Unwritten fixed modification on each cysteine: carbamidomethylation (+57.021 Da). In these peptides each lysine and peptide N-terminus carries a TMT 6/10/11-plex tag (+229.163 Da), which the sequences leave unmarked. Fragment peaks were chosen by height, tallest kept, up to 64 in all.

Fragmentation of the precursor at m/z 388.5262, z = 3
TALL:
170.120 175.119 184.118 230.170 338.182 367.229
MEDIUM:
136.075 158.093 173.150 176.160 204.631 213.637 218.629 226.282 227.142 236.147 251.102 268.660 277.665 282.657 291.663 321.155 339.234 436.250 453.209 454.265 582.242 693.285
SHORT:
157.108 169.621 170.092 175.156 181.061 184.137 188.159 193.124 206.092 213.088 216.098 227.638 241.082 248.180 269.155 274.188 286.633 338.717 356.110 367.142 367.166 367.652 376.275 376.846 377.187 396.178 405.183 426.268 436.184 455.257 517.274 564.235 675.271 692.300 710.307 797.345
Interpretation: HSQEDYR, 99%
Modifications: only the fixed ones
Formula: C46[13C]4H75N14[15N]O17
Monoisotopic mass: 1162.5570 Da
Error: -0.2 ppm
Share of listed intensity explained: 63%
Organism: Homo sapiens
Observed mass: 1162.557 Da
Interpreted peaks:
ion	m/z
imm(Y)	136.075
y1-H2O	157.108
y1-NH3	158.093
y1	175.119
b1++	184.118
int SQ	216.098
b2-H2O++	218.629
whole tag	230.170
b3-H2O++	282.657
b3++	291.663
y2-NH3	321.155
y2	338.182
a1	339.234
b1	367.229
b5-NH3++	405.183
a2	426.268
y3-NH3	436.184
b2-H2O	436.250
y3	453.209
b2	454.265
y4-H2O	564.235
y5-H2O	692.300
y5-NH3	693.285
y5	710.307
y6	797.345

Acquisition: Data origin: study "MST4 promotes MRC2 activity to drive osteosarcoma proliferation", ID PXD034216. Sampled organism(s): Homo sapiens. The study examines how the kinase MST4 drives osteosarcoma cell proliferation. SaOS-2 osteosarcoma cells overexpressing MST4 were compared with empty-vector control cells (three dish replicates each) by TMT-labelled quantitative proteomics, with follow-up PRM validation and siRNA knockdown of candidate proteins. Sample details: strain: SaOS-2; material: osteosarcoma cells; tmt mix: MST4 overexpression and empty vector control, three replicates each. The proteins had been digested by trypsin. Acquisition details: instrument Orbitrap Fusion, fragmentation HCD.